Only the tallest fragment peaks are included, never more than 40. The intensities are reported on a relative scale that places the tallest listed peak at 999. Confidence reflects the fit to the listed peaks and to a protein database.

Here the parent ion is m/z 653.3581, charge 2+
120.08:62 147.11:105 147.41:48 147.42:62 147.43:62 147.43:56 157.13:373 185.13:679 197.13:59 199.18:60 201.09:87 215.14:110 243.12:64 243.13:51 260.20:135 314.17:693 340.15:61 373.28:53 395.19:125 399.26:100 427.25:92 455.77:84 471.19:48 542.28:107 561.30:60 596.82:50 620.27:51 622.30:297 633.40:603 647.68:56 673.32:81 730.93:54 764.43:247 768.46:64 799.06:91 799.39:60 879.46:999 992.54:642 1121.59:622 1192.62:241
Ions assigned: 879.46 y7, 314.17 b3, 185.13 b2, 992.54 y8, 1121.59 y9, 633.40 y5, 157.13 a2, 764.43 y6, 1192.62 y10, 260.20 y2, 215.14 internal EI-28, 542.28 b5, 147.11 y1, 399.26 a4, 427.25 b4, 201.09 internal AE, 673.32 b6, 561.30 y9(2+), 373.28 y3, 243.13 internal EI, 596.82 y10(2+)
Proposed sequence: LAEIDMPYLLK [near certain]
Elemental formula: C61H100N12O17S; Calculated monoisotopic mass: 1304.7050 Da; Matched intensity: 81%; Bond coverage: 9 of 10

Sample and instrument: The sample: run type: standard. The technique used to fragment the peptides was HCD. These are synthetic peptides, not a digest.